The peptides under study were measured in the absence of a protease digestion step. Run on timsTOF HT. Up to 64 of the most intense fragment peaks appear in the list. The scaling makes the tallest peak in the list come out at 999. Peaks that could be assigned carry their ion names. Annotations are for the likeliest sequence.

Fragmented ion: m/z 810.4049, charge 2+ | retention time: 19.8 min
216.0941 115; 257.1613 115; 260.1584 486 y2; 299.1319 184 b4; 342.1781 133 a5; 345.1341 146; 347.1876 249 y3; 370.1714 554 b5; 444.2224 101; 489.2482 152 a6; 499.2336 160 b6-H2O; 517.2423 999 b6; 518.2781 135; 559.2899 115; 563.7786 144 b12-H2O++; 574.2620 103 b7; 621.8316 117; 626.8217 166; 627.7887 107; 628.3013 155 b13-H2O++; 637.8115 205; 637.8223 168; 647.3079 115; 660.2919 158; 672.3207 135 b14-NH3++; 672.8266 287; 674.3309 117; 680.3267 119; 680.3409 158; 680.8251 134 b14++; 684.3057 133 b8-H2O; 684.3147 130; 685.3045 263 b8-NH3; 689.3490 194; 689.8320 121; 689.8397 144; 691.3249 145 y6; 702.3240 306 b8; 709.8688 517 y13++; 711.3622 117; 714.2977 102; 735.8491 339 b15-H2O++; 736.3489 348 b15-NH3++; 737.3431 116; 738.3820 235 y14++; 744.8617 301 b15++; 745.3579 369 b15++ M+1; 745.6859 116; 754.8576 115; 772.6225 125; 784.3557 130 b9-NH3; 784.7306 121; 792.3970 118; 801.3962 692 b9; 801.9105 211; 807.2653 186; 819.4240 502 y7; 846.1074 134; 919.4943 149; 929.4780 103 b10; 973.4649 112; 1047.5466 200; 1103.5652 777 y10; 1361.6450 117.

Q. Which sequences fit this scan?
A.
* SGGPAFGQVKSQESQI 99%

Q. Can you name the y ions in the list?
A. y2, y3, y6, y7, y10, y13 and y14.

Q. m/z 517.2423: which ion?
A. The m/z 517.2423 peak is b6, meaning the first 6 residues (SGGPAF), charge 1+.

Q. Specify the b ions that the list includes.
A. b4, b5, b6, b7, b8, b9, b10, b14 and b15.

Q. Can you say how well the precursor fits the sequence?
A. The error is +0.1 ppm relative to the theoretical m/z of 810.4048.